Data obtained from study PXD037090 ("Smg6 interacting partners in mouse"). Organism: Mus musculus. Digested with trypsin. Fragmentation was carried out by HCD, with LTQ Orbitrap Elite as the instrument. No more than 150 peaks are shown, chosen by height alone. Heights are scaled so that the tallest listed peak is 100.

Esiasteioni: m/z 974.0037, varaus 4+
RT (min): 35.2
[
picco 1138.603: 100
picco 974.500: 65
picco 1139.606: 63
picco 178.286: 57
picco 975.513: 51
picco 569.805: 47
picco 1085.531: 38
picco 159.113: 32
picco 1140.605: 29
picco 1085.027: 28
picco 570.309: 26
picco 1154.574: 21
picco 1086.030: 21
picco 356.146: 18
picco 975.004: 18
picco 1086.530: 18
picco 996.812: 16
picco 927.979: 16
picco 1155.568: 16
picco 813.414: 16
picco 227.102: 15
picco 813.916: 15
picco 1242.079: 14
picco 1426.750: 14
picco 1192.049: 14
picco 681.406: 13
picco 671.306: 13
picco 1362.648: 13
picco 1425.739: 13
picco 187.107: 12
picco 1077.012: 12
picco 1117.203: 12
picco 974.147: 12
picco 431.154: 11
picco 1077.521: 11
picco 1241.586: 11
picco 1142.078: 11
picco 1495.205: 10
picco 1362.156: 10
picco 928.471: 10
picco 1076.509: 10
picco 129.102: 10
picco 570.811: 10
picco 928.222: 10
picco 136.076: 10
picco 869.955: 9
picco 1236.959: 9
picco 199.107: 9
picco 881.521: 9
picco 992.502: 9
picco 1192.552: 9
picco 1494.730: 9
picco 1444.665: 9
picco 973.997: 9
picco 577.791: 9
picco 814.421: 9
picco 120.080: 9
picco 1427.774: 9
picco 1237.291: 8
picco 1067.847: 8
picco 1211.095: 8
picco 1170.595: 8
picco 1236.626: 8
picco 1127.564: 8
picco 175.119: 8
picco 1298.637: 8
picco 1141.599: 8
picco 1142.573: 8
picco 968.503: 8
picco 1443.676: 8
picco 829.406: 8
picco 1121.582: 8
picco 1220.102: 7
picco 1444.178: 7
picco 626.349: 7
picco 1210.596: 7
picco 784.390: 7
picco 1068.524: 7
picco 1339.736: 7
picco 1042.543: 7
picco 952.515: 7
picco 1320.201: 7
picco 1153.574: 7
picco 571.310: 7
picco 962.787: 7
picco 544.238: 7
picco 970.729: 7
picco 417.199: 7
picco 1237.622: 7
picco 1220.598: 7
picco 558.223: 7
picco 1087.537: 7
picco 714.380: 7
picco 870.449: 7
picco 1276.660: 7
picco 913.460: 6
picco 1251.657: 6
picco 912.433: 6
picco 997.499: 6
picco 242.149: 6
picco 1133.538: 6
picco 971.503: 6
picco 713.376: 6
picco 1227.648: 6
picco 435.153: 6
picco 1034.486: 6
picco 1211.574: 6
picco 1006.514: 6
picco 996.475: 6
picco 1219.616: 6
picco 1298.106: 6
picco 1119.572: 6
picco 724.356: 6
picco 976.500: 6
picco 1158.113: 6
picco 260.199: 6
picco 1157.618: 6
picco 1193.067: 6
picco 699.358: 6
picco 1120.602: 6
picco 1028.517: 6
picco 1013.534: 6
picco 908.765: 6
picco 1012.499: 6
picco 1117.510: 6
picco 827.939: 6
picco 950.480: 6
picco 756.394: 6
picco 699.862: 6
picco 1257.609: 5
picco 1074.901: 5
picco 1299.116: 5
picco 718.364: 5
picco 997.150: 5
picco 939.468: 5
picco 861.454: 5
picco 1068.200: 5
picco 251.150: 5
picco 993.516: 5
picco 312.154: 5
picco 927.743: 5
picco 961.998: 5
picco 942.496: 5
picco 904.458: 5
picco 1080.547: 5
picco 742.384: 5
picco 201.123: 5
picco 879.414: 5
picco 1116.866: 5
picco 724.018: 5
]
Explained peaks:
- y1-H2O, 129.102
- a2, 159.113
- b2, 187.107
- y2, 260.199
- PEE internal, 356.146
- SNND internal, 431.154
- PEEMA internal, 558.223
- y10²⁺, 569.805
- y10²⁺ iso1, 570.309
- y10²⁺ iso2, 570.811
- y10²⁺ iso3, 571.310
- y11²⁺, 626.349
- PEEMAL internal, 671.306
- y6, 681.406
- y13²⁺, 713.376
- y8, 881.521
- precursor⁴⁺, 973.997
- b18-H2O²⁺, 997.499
- b18²⁺, 1006.514
- b10-H2O, 1080.547
- y10-H2O, 1120.602
- y10-NH3, 1121.582
- y10, 1138.603
- y10 iso1, 1139.606
- y10 iso2, 1140.605
- y10 iso3, 1141.599
- y13, 1425.739
- y13 iso1, 1426.750
Call: SVPEEMALLQSLERLDLSNNDISSLPC[Carbamidomethyl]SLGNLHLK - weak, 60%
Measured neutral mass: 3891.986 Da